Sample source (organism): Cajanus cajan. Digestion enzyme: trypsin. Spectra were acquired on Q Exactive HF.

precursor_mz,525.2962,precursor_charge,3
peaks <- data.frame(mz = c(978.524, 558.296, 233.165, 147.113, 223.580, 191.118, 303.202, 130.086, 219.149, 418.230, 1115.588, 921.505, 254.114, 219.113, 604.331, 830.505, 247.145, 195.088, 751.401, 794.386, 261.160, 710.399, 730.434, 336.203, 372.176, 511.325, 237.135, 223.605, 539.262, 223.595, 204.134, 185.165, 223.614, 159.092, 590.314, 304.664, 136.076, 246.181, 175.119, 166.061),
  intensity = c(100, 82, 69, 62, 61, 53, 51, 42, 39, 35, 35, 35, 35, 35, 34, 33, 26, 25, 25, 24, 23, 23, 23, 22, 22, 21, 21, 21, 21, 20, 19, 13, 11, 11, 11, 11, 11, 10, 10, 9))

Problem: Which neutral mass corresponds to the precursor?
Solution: First m/z − 1.00728, then × 3: 1572.867 Da.

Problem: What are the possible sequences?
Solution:
  IFVVHGGLFSVDGVK	99%

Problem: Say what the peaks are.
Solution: 978.524 is y10 | 558.296 is y11++ | 233.165 is a2 | 147.113 is y1 | 303.202 is y3 | 130.086 is y1-NH3 | 219.149 is internal FV-CO | 418.230 is y4 | 1115.588 is y11 | 921.505 is y9 | 604.331 is y6 | 247.145 is internal FV | 195.088 is internal HG | 751.401 is y7 | 261.160 is b2 | 710.399 is b7 | 336.203 is internal VVH | 237.135 is internal VH | 246.181 is y2

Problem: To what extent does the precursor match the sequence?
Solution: We calculate m/z 525.2961, so the error is +0.2 ppm.